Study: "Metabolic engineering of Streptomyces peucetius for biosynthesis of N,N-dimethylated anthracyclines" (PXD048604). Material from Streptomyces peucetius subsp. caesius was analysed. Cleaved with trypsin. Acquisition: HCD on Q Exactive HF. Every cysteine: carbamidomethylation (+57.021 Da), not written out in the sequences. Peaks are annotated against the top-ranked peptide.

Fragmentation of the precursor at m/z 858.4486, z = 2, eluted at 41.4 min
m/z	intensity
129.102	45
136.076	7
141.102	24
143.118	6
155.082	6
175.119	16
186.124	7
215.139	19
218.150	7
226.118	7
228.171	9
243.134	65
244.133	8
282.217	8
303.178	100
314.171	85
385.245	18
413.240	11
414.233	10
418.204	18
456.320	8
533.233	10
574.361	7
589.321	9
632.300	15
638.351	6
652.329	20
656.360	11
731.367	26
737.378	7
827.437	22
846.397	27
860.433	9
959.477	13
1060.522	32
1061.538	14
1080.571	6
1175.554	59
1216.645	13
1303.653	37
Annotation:
- y1, 175.12
- a2, 215.14
- internal VK, 228.17
- b2, 243.13
- y2, 303.18
- b3, 314.17
- a4, 385.25
- b4, 413.24
- internal AVKD, 414.23
- y3, 418.20
- y4, 533.23
- y5, 632.30
- b6-H2O, 638.35
- y11^2, 652.33
- b6, 656.36
- y6, 731.37
- y13^2, 737.38
- y7, 846.40
- y8, 959.48
- y9, 1060.52
- y10, 1175.55
- y11, 1303.65
Candidate peptides: {"LEAVKDTLDVVDDQR": "very high, 99%"}
Molecular formula: C72H122N20O28; Mass error: +5.2 ppm; Explained intensity: 74%; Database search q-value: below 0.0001; Species: Streptomyces peucetius; Measured neutral mass: 1714.883 Da